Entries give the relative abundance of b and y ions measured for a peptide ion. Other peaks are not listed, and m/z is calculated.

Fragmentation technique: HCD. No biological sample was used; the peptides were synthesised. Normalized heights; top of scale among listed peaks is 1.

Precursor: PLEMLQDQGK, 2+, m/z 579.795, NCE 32
147.113 / 1.000 <y1>
204.134 / 0.734 <y2>
211.144 / 0.884 <b2>
332.193 / 0.417 <y3>
340.187 / 0.895 <b3>
447.220 / 0.184 <y4>
471.227 / 0.530 <b4>
575.278 / 0.240 <y5>
584.311 / 0.054 <b5>
688.362 / 0.505 <y6>
712.370 / 0.039 <b6>
819.403 / 0.516 <y7>
827.397 / 0.216 <b7>
948.445 / 0.898 <y8>
1012.477 / 0.027 <b9>
1061.530 / 0.628 <y9>

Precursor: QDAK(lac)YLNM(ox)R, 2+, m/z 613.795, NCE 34
175.119 / 0.335 <y1>
244.093 / 0.296 <b2>
275.144 / 0.032 <y4^2>
315.130 / 0.320 <b3>
322.154 / 0.065 <y2>
436.197 / 0.454 <y3>
456.734 / 0.080 <y6^2>
515.246 / 0.051 <b4>
712.345 / 1.000 <y5>
912.461 / 0.151 <y6>
983.498 / 0.196 <y7>
1098.525 / 0.041 <y8>

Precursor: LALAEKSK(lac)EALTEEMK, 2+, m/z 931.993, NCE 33
147.113 / 0.328 <y1>
185.128 / 1.000 <b2>
298.213 / 0.444 <b3>
369.250 / 0.016 <b4>
498.292 / 0.097 <b5>
683.350 / 0.073 <y11^2>
783.390 / 0.170 <y13^2>
793.420 / 0.070 <b14^2>
839.932 / 0.368 <y14^2>
858.940 / 0.072 <b15^2>
1150.566 / 0.019 <y9>
1237.598 / 0.070 <y10>
1327.747 / 0.017 <b12>
1365.693 / 0.750 <y11>
1456.789 / 0.045 <b13>
1565.773 / 0.511 <y13>
1585.832 / 0.044 <b14>
1678.857 / 0.182 <y14>
1716.872 / 0.052 <b15>

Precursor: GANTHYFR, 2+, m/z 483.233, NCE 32
129.066 / 0.583 <b2>
175.119 / 0.525 <y1>
243.109 / 0.119 <b3>
311.658 / 0.448 <y4^2>
322.187 / 0.471 <y2>
344.156 / 0.105 <b4>
362.182 / 0.266 <y5^2>
419.204 / 0.369 <y6^2>
454.722 / 0.167 <y7^2>
481.215 / 0.061 <b5>
485.251 / 0.956 <y3>
622.310 / 1.000 <y4>
644.279 / 0.076 <b6>
723.357 / 0.504 <y5>
791.347 / 0.021 <b7>
837.400 / 0.379 <y6>

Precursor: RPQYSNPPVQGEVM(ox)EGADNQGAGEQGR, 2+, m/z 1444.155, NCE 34
175.119 / 0.085 <y1>
254.161 / 0.177 <b2>
360.199 / 0.258 <y3>
632.315 / 0.113 <b5>
746.358 / 0.355 <b6>
916.423 / 1.000 <y9>
1159.509 / 0.210 <y12>
1353.655 / 0.112 <b12>

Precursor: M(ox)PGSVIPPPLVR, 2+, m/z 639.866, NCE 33
175.119 / 0.115 <y1>
245.095 / 0.114 <b2>
302.117 / 0.043 <b3>
339.719 / 0.075 <y6^2>
389.149 / 0.052 <b4>
484.324 / 0.028 <y4>
488.217 / 0.059 <b5>
581.377 / 0.061 <y5>
601.301 / 0.051 <b6>
678.430 / 1.000 <y6>
791.514 / 0.264 <y7>
795.407 / 0.066 <b8>
890.582 / 0.119 <y8>
977.614 / 0.120 <y9>
1034.636 / 0.155 <y10>
1131.688 / 0.045 <y11>

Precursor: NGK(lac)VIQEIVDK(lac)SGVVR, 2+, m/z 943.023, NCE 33
172.072 / 0.037 <b2>
175.119 / 0.150 <y1>
274.187 / 0.041 <y2>
372.188 / 1.000 <b3>
430.277 / 0.069 <y4>
471.256 / 0.199 <b4>
517.309 / 0.117 <y5>
584.340 / 0.043 <b5>
717.425 / 0.338 <y6>
832.452 / 0.198 <y7>
931.521 / 0.212 <y8>
1044.605 / 0.261 <y9>
1173.647 / 0.344 <y10>
1301.706 / 0.476 <y11>
1414.790 / 0.571 <y12>
1513.858 / 0.286 <y13>

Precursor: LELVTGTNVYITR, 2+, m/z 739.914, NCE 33
175.119 / 0.120 <y1>
243.134 / 0.932 <b2>
276.167 / 0.049 <y2>
356.218 / 0.316 <b3>
389.251 / 0.044 <y3>
455.286 / 0.020 <b4>
512.775 / 0.010 <y9^2>
552.314 / 0.108 <y4>
556.334 / 0.010 <b5>
651.382 / 0.052 <y5>
765.425 / 0.086 <y6>
866.473 / 0.099 <y7>
923.495 / 0.445 <y8>
927.515 / 0.008 <b9>
1024.542 / 1.000 <y9>
1123.611 / 0.361 <y10>
1203.662 / 0.017 <b11>
1236.695 / 0.186 <y11>
1365.737 / 0.013 <y12>

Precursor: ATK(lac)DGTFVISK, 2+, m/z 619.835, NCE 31
147.113 / 0.619 <y1>
173.092 / 0.397 <b2>
234.145 / 0.801 <y2>
273.132 / 0.031 <b5^2>
347.229 / 0.655 <y3>
446.297 / 0.153 <y4>
488.235 / 0.125 <b4>
533.793 / 0.427 <y9^2>
545.257 / 0.030 <b5>
584.316 / 0.269 <y10^2>
593.366 / 0.118 <y5>
646.304 / 0.015 <b6>
694.413 / 0.132 <y6>
751.435 / 0.587 <y7>
793.373 / 0.041 <b7>
866.462 / 1.000 <y8>
892.441 / 0.059 <b8>
1005.525 / 0.011 <b9>
1066.578 / 0.391 <y9>
1167.626 / 0.009 <y10>

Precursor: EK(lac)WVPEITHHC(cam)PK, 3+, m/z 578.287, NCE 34
147.113 / 0.223 <y1>
244.166 / 1.000 <y2>
330.166 / 0.747 <b2>
516.245 / 0.829 <b3>
615.314 / 0.077 <b4>

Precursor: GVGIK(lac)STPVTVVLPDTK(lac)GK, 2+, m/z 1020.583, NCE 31
147.113 / 0.200 <y1>
204.134 / 0.066 <y2>
214.119 / 0.216 <b3>
327.203 / 0.275 <b4>
404.250 / 0.128 <y3>
505.298 / 0.172 <y4>
527.319 / 0.239 <b5>
614.351 / 0.119 <b6>
620.325 / 0.060 <y5>
663.387 / 0.088 <y12^2>
713.911 / 0.015 <y13^2>
715.398 / 0.240 <b7>
717.378 / 0.944 <y6>
757.427 / 0.008 <y14^2>
768.438 / 0.039 <b15^2>
830.462 / 0.666 <y7>
857.485 / 0.016 <y15^2>
911.520 / 0.011 <b9>
929.530 / 0.321 <y8>
942.538 / 0.008 <y17^2>
1012.567 / 0.105 <b10>
1028.599 / 0.142 <y9>
1111.636 / 0.032 <b11>
1129.646 / 0.289 <y10>
1210.704 / 0.031 <b12>
1228.715 / 0.032 <y11>
1323.788 / 0.046 <b13>
1325.767 / 1.000 <y12>
1426.815 / 0.183 <y13>
1513.847 / 0.238 <y14>
1636.916 / 0.013 <b16>
1713.963 / 0.095 <y15>

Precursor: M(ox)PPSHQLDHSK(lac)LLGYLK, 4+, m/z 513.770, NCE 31
147.113 / 1.000 <y1>
240.644 / 0.004 <y4^2>
245.095 / 0.093 <b2>
260.197 / 0.416 <y2>
283.623 / 0.012 <b5^2>
297.186 / 0.038 <y5^2>
347.652 / 0.072 <b6^2>
353.827 / 0.016 <b9^3>
423.260 / 0.145 <y3>
449.543 / 0.047 <b11^3>
453.787 / 0.028 <y7^2>
480.282 / 0.592 <y4>
496.280 / 0.717 <y12^3>
497.303 / 0.260 <y8^2>
530.237 / 0.019 <b9^2>
541.967 / 0.208 <y13^3>
565.832 / 0.106 <y9^2>
566.239 / 0.036 <b5>
570.977 / 0.152 <y14^3>
573.753 / 0.023 <b10^2>
593.366 / 0.555 <y5>
603.328 / 0.963 <y15^3>
623.346 / 0.113 <y10^2>
635.679 / 0.521 <y16^3>
673.812 / 0.142 <b11^2>
679.888 / 0.176 <y11^2>
706.450 / 0.352 <y6>
730.354 / 0.080 <b12^2>
743.917 / 0.094 <y12^2>
786.896 / 0.025 <b13^2>
807.382 / 0.005 <b7>
812.446 / 0.064 <y13^2>
815.406 / 0.127 <b14^2>
855.962 / 0.120 <y14^2>
904.489 / 0.108 <y15^2>
906.566 / 0.079 <y7>
922.409 / 0.046 <b8>
993.598 / 0.234 <y8>
1059.468 / 0.046 <b9>
1146.500 / 0.010 <b10>
1245.684 / 0.007 <y10>

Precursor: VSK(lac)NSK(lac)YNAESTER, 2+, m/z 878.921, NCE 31
175.119 / 0.425 <y1>
187.108 / 0.122 <b2>
304.162 / 0.073 <y2>
387.224 / 0.176 <b3>
405.209 / 0.186 <y3>
492.241 / 0.621 <y4>
501.267 / 0.208 <b4>
588.299 / 0.097 <b5>
621.284 / 0.733 <y5>
685.813 / 0.050 <y11^2>
692.321 / 0.554 <y6>
785.871 / 0.115 <y12^2>
788.415 / 0.041 <b6>
806.364 / 0.897 <y7>
829.387 / 0.160 <y13^2>
969.427 / 1.000 <y8>
1136.558 / 0.012 <b9>
1169.543 / 0.464 <y9>
1256.575 / 0.684 <y10>
1265.601 / 0.019 <b10>
1370.618 / 0.571 <y11>
1570.734 / 0.062 <y12>